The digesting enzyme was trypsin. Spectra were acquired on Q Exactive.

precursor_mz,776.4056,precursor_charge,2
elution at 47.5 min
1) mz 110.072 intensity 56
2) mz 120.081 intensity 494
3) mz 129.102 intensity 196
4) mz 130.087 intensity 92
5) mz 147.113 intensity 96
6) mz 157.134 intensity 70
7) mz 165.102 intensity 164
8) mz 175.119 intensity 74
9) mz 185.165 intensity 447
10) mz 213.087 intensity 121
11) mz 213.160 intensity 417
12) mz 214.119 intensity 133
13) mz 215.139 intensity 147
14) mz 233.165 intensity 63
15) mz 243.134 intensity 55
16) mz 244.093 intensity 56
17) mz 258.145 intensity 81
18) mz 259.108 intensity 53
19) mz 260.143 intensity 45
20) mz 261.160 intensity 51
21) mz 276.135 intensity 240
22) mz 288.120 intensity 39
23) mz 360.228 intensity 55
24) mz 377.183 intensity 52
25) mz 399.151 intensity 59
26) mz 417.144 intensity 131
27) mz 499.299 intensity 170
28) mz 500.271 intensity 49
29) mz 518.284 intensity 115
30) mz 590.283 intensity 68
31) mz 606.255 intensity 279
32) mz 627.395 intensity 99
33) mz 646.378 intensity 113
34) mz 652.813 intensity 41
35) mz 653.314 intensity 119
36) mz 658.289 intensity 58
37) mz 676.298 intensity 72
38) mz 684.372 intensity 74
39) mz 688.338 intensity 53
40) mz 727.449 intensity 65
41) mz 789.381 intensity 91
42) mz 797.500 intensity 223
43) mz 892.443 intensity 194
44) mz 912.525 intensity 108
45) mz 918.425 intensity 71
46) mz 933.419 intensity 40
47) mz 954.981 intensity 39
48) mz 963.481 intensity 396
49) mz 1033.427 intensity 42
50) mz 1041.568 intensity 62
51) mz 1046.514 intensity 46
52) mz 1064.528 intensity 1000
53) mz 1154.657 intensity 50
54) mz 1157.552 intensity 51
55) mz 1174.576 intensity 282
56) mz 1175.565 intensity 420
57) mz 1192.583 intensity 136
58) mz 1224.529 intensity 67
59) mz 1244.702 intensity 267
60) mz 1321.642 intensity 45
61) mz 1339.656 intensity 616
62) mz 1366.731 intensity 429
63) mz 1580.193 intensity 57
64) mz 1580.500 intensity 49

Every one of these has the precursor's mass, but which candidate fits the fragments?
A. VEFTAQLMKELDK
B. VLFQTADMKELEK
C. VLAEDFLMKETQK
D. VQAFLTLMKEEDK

The peptide is VLFQTADMKELEK (B). Matched b and y ion counts: 1 for A, 10 for B, 3 for C and 2 for D.

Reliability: 99%
Ion assignments: 120.081 is imm F | 129.102 is y1-18 | 130.087 is y1-17 | 147.113 is y1 | 185.165 is a2 | 213.160 is b2 | 215.139 is int. EL-28 | 233.165 is int. LF-28 | 243.134 is int. EL | 258.145 is y2-18 | 260.143 is int. MK | 261.160 is int. LF | 276.135 is int. FQ | 288.120 is int. TAD | 360.228 is b3 | 377.183 is int. FQT | 500.271 is y4-18 | 518.284 is y4 | 646.378 is y5 | 892.443 is y7 | 963.481 is y8 | 1046.514 is y9-18 | 1064.528 is y9 | 1174.576 is y10-18 | 1175.565 is y10-17 | 1192.583 is y10 | 1321.642 is y11-18 | 1339.656 is y11